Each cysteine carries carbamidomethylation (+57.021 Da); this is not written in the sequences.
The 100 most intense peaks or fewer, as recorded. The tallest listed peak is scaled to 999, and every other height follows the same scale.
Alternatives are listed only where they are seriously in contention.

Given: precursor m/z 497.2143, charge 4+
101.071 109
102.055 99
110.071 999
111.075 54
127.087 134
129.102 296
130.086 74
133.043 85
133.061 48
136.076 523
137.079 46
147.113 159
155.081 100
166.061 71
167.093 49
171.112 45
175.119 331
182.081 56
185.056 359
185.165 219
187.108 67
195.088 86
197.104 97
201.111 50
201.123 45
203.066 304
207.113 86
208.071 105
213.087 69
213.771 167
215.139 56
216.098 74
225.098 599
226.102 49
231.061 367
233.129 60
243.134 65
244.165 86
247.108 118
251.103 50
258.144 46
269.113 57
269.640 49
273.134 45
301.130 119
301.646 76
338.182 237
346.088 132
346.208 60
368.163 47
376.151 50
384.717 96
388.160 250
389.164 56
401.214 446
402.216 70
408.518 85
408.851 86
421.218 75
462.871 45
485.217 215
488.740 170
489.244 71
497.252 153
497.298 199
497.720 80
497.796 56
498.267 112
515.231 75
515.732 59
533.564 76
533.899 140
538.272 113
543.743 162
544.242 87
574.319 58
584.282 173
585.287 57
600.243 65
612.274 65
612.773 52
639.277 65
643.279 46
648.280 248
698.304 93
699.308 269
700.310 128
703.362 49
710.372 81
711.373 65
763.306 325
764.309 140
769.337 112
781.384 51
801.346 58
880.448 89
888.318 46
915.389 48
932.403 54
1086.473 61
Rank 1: SHYPDYHGPYACHPER (almost certain)
Modified residues: only the fixed ones
Formula: C88H116N26O26S
Monoisotopic mass: 1984.8275 Da
Intensity explained: 51%
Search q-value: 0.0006
Measured neutral mass: 1984.828 Da
Termini: one end was not made by the enzyme
Peaks accounted for: 175.119 -> y1 +R, 401.214 -> y3 +PE, 201.111 -> y3++, 538.272 -> y4 +H, 269.640 -> y4++, 698.304 -> y5 +C, 769.337 -> y6 +A, 932.403 -> y7 +Y, 515.231 -> y8++ +P, 1086.473 -> y9 +G, 543.743 -> y9++, 612.274 -> y10++ +H, 408.518 -> y10+++, 462.871 -> y11+++ +Y, 533.564 -> y13+++ +PD, 225.098 -> b2 +SH, 388.160 -> b3 +Y, 485.217 -> b4 +P, 600.243 -> b5 +D, 763.306 -> b6 +Y, 197.104 -> a2, 127.087 -> internal-GP-CO, 155.081 -> internal-GP, 167.093 -> internal-HG-CO, 195.088 -> internal-HG, 213.087 -> internal-PD, 273.134 -> internal-HY-CO, 301.130 -> internal-HY, 376.151 -> internal-YPD, 102.055 -> immonium E, 110.071 -> immonium H, 133.043 -> immonium C(cam), 136.076 -> immonium Y, 111.075 -> immonium H 13C, 137.079 -> immonium Y 13C, 226.102 -> b2 13C, 389.164 -> b3 13C, 402.216 -> y3 13C, 408.851 -> y10+++ 13C, 515.732 -> y8++ 13C, 533.899 -> y13+++ 13C, 544.242 -> y9++ 13C, 612.773 -> y10++ 13C, 764.309 -> b6 13C

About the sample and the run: Sample: Xenopus laevis. The study characterises the protein composition of calvaria (frontoparietal) bone from metamorphic Xenopus laevis tadpoles, to compare variation between sister proteins produced by gene duplication. Bone matrix proteins were extracted sequentially with guanidine (E1) and then EDTA (E2) and analysed by shotgun proteomics. Cleavage enzyme: trypsin. MS2 spectra: HCD, acquired on Q Exactive HF-X.